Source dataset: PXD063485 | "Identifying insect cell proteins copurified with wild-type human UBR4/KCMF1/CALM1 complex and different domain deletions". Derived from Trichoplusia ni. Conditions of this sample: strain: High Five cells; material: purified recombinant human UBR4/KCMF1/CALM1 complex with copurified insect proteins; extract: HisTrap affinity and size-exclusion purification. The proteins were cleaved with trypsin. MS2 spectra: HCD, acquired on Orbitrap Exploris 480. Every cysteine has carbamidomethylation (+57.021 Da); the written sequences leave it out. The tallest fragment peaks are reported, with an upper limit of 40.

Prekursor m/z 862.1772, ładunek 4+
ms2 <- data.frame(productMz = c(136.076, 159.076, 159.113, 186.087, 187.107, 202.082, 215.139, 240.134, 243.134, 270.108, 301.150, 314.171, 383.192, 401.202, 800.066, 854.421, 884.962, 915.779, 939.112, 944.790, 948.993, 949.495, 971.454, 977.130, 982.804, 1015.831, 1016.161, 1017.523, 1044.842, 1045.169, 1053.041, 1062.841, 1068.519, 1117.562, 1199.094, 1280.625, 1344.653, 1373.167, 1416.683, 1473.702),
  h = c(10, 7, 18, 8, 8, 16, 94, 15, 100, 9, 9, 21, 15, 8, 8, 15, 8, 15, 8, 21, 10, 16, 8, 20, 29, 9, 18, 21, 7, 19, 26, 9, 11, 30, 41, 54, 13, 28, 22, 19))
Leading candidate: LEASVNSGQYYEAHQMYRTLYFRYLSQK - fairly confident
Formula: C156H229N41O46S
Calculated monoisotopic mass: 3444.6561 Da
Precursor mass error: +6.8 ppm
Bonds covered: 14 of 27
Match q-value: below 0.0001
Source protein: Golgi to ER traffic protein 4 homolog (LOC113492173, A0A7E5VAL3)
Observed mass: 3444.680 Da
Order taken from the database: L1-E2, M16-K28
What each peak is: {"136.076": "immonium Y", "159.076": "AS internal", "159.113": "SV-CO internal", "186.087": "GQ internal", "187.107": "SV internal", "202.082": "NS internal", "215.139": "a2", "243.134": "b2", "301.150": "SVN internal", "314.171": "b3", "383.192": "b4-H2O", "401.202": "b4", "884.962": "y13(2+)", "915.779": "y21(3+)", "944.790": "y22(3+)", "948.993": "y14(2+)", "949.495": "y14(2+) iso1", "982.804": "y23(3+)", "1015.831": "y24(3+)", "1016.161": "y24(3+) iso1", "1017.523": "y15(2+)", "1044.842": "y25(3+)", "1045.169": "y25(3+) iso1", "1053.041": "y16(2+)", "1068.519": "y26(3+)", "1117.562": "y17(2+)", "1199.094": "y18(2+)", "1280.625": "y19(2+)", "1344.653": "y20(2+)", "1373.167": "y21(2+)", "1416.683": "y22(2+)", "1473.702": "y23(2+)"}